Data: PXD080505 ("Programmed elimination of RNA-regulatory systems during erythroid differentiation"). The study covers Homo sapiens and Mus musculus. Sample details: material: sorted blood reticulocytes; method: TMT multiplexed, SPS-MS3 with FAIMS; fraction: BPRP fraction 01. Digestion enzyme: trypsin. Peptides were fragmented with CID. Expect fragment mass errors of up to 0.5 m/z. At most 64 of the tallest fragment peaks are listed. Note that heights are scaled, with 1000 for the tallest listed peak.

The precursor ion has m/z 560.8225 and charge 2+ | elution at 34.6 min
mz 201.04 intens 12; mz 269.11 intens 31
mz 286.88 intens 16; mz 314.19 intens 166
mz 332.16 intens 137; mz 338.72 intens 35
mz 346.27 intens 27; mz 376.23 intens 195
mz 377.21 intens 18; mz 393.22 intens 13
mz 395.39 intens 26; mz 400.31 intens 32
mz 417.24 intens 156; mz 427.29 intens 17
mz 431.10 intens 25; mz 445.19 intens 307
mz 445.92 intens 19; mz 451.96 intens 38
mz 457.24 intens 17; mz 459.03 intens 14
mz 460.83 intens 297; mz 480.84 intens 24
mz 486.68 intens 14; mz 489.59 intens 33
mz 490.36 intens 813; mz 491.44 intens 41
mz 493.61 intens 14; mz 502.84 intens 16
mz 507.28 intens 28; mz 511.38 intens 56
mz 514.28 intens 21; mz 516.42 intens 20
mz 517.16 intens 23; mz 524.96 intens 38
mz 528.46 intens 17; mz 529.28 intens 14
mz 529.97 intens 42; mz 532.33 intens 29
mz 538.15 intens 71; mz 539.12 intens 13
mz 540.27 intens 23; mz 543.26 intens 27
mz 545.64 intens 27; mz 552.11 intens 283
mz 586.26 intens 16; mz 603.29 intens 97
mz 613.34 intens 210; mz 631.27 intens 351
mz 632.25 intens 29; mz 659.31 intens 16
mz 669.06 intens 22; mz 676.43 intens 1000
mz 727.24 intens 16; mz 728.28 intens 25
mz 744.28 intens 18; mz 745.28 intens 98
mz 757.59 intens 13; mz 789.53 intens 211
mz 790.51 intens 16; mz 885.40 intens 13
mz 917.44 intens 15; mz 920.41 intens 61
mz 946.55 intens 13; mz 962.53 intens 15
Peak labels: y1 +K[TMT6plex] 376.23; y2 +N 490.36; y3 +W 676.43; y4 +L 789.53; y4²⁺ 395.39; y5 +M 920.41; y5²⁺ 460.83; y6²⁺ +T 511.38; b3 +VTM 332.16; b4 +L 445.19; b5 +W 631.27; b6 +N 745.28; b3-H2O 314.19; b5-H2O 613.34; b6-NH3 728.28; a4 417.24; a5 603.29; parent-H2O²⁺ 552.11; y1 M+1 377.21; y2 M+1 491.44; b5 M+1 632.25; y4 M+1 790.51
Likeliest peptide: VTMLWNK[TMT6plex]
Chance of being right: 0.99
Chemical formula: C49[13C]4H86N11[15N]O12S
Monoisotopic mass: 1119.6313 Da
Error: -0.8 ppm
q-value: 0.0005